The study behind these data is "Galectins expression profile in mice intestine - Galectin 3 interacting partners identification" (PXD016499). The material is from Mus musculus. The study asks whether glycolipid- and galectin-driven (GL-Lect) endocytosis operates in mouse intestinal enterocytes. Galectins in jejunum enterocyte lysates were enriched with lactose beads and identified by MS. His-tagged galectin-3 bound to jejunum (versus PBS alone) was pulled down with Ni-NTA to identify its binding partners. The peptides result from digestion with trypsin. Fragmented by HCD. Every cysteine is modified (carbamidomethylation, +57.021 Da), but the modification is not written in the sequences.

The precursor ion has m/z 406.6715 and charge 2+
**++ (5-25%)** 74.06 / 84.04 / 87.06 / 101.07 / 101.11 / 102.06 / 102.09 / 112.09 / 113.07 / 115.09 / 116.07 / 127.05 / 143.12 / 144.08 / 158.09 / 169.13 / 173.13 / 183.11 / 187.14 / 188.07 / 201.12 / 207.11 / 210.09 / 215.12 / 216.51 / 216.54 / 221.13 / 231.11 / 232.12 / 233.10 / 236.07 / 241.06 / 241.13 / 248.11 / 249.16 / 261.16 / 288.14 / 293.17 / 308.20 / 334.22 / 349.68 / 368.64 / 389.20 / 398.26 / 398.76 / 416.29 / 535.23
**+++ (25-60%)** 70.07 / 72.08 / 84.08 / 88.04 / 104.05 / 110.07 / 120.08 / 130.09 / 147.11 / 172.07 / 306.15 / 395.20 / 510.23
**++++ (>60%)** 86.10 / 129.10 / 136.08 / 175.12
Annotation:
- 87.06: a1
- 88.04: immonium D
- 104.05: immonium M
- 112.09: immonium R-NH3
- 136.08: immonium Y
- 144.08: a2
- 158.09: y1-NH3
- 172.07: b2
- 175.12: y1
- 395.20: y3
- 510.23: y4
Leading candidate: NGMDGYR
Match probability: 90%
Modifications: none
Explained intensity: 29%
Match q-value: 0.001
Protein's organism: Mus musculus
Observed mass: 811.328 Da
Order not fixed by the main ion series: N1-G2, G5-Y6